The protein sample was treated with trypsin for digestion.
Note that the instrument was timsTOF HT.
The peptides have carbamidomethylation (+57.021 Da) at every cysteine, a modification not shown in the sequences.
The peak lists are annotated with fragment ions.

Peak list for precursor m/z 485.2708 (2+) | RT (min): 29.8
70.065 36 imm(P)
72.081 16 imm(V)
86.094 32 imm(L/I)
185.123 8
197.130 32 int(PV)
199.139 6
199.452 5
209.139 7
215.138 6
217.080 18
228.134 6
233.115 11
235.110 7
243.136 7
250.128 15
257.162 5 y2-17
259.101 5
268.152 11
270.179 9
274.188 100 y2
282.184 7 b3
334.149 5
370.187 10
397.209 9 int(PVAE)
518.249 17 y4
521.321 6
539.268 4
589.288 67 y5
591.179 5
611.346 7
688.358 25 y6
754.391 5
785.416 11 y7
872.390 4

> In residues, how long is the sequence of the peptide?
9 residues long.

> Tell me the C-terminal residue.
Residue: arginine (R).

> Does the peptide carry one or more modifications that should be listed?
The answer is no.

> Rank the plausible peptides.
LAPVAEDVR - secure